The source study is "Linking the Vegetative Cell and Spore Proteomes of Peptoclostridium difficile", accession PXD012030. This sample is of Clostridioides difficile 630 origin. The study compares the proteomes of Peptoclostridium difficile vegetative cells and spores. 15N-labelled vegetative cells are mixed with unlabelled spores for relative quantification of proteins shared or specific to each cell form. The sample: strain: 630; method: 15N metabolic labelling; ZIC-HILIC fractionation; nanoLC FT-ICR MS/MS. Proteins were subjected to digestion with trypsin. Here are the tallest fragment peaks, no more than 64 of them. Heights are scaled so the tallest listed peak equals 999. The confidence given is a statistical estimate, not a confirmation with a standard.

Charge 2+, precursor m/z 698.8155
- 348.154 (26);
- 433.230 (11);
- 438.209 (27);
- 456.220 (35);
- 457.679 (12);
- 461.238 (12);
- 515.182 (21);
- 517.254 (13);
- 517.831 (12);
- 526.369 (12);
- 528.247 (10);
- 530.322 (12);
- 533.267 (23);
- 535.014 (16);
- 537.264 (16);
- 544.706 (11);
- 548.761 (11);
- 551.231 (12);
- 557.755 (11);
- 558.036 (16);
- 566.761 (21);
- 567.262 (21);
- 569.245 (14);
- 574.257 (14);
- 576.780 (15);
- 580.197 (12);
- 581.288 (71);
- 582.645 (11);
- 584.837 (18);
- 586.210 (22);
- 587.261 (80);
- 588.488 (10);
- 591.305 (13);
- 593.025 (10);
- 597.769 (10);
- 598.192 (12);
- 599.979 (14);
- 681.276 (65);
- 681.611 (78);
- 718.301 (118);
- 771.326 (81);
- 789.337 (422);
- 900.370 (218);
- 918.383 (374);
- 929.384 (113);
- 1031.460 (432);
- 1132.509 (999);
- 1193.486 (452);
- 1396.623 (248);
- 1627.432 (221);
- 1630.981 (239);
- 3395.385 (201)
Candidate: TYTIEAMMHDGK
Posterior probability: 99%
Close rivals: n/a
Calculated mass: 1395.6163 Da; Error: +0.1 ppm; Measured neutral mass: 1395.616 Da
Annotated peaks: b3-H2O (348.154), y4-H2O (438.209), y4 (456.220), b4-H2O (461.238), y10-H2O²⁺ (557.755), y10²⁺ (566.761), y10²⁺+i (567.262), y5-H2O (569.245), y5 (587.261), y6 (718.301), y7-H2O (771.326), y7 (789.337), y8-H2O (900.370), y8 (918.383), y9 (1031.460), y10 (1132.509), b10 (1193.486), parent (1396.623)